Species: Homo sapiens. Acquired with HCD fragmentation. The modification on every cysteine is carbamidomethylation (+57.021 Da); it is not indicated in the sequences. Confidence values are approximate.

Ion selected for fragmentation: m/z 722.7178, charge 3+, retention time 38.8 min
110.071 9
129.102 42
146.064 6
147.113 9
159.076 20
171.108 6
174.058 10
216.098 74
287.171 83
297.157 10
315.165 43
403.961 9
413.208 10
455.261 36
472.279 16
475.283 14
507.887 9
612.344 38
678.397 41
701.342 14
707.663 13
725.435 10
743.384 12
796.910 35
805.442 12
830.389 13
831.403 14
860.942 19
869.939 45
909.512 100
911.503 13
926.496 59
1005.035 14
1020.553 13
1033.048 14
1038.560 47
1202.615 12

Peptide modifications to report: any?
The answer is no.

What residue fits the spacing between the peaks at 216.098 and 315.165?
The spacing of 99.067 matches valine (V), whose residue mass is 99.068.

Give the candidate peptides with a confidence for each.
TGGVLEESNKIEPSLHSLQK [99%]

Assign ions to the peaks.
147.113: y1, 475.283: y4, 612.344: y5, 725.435: y6, 909.512: y8, 455.261: y8 2+, 1038.560: y9, 805.442: y14 2+, 869.939: y15 2+, 926.496: y16 2+, 1033.048: y19 2+, 159.076: b2, 216.098: b3, 315.165: b4, 129.102: y1-H2O, 1020.553: y9-H2O, 796.910: y14-NH3 2+, 860.942: y15-H2O 2+, 297.157: b4-H2O, 287.171: a4, 110.071: H immonium

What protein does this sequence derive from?
Protein-lysine methyltransferase METTL21C (METTL21C, Q5VZV1), residues 38 to 57.

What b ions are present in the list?
b2, b3 and b4.